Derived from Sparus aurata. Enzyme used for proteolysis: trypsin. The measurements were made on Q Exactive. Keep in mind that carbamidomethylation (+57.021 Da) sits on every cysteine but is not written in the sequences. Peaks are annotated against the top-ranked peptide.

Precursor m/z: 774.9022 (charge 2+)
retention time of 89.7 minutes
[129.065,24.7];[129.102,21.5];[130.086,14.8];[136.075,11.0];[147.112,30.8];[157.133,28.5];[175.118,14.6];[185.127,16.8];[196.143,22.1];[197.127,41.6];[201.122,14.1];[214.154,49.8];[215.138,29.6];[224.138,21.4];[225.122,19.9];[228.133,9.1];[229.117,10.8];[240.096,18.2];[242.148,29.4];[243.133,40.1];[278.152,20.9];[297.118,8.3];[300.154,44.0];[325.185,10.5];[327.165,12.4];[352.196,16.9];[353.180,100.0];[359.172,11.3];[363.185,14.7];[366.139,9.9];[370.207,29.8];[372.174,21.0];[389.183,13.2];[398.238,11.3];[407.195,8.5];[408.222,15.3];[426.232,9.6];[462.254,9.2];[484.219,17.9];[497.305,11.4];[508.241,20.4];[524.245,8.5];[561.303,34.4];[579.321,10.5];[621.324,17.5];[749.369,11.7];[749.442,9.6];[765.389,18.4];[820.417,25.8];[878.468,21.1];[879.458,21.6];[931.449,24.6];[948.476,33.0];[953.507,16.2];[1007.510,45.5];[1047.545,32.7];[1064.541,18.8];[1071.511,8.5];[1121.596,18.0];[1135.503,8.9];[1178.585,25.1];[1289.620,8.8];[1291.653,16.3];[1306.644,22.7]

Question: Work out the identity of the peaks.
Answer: 129.102 [y1-H2O]; 130.086 [y1-NH3]; 147.112 [y1]; 215.138 [a2]; 225.122 [b2-H2O]; 243.133 [b2]; 300.154 [internal ELG]; 363.185 [y3]; 372.174 [b3]; 462.254 [y4]; 879.458 [y8]; 1007.510 [y9]; 1064.541 [y10]; 1289.620 [y12-NH3]

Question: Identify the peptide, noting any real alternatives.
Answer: IEELGQGFNVVSEK
Match confidence: high, 95%
Looks chimeric with: QLQMVQAQLTEMK (2+, m/z 774.40): 242.148 [b2]; 278.152 [y2]; 370.207 [b3]; 407.195 [y3]; 508.241 [y4]; 621.324 [y5]; 820.417 [y7]; 948.476 [y8]; 1047.545 [y9]; 1178.585 [y10]; 1306.644 [y11]